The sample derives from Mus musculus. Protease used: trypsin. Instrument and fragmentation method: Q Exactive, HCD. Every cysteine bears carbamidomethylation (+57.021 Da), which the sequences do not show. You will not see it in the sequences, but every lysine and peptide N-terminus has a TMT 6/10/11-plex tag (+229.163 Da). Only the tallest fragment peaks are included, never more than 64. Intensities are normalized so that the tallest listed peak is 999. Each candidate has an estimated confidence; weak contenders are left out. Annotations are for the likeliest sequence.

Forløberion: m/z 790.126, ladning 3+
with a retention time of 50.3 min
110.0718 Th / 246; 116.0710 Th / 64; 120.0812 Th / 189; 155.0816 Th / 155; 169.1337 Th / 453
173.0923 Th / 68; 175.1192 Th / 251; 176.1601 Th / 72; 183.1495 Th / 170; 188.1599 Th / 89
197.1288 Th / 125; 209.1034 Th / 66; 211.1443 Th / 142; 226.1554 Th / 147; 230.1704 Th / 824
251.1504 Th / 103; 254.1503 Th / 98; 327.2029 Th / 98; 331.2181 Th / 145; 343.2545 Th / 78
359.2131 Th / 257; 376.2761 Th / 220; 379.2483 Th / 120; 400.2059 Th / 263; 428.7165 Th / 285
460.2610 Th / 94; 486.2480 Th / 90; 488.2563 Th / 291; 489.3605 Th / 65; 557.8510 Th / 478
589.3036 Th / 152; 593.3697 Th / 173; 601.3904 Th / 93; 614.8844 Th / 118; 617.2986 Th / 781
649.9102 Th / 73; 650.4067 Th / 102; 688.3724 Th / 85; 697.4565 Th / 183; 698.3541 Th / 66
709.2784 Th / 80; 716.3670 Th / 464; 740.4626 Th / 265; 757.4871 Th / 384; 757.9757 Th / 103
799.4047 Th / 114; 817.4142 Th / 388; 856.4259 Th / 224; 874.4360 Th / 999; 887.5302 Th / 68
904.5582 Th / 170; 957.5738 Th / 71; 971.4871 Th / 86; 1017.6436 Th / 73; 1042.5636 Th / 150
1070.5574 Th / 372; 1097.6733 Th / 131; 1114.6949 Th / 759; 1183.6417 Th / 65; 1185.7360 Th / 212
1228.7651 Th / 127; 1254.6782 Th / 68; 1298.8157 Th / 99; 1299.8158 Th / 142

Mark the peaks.
  175.12 y1 +R
  757.49 y4 +PQK
  379.25 y4^2+
  904.56 y5 +F
  1017.64 y6 +L
  1114.69 y7 +P
  557.85 y7^2+
  1185.74 y8 +A
  593.37 y8^2+
  1298.82 y9 +I
  649.91 y9^2+
  359.21 b1 +E
  488.26 b2 +E
  617.30 b3 +E
  716.37 b4 +V
  817.41 b5 +T
  874.44 b6 +G
  971.49 b7 +P
  1070.56 b8 +V
  1183.64 b9 +I
  1254.68 b10 +A
  740.46 y4-17
  887.53 y5-17
  1097.67 y7-17
  698.35 b4-18
  799.40 b5-18
  856.43 b6-18
  331.22 a1
  460.26 a2
  589.30 a3
  688.37 a4
  1042.56 a8
  155.08 int. GP
  169.13 int. PV-28
  183.15 int. PL-28
  197.13 int. PV
  211.14 int. PL
  254.15 int. GPV
  120.08 immonium F
  230.17 cleaved tag
  650.41 y9^2+ isotope
  1299.82 y9 isotope

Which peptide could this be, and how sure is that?
EEEVTGPVIAPLFPQKR, probability 0.99

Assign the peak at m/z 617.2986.
The m/z 617.2986 peak is b3, meaning the first 3 residues (EEE), charge 1+.

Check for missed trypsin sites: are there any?
Number missed: 1, directly after K16.

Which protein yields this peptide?
U5 small nuclear ribonucleoprotein 200 kDa helicase (Snrnp200, Q6P4T2), residues 2044 to 2060.

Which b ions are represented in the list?
b1, b2, b3, b4, b5, b6, b7, b8, b9 and b10.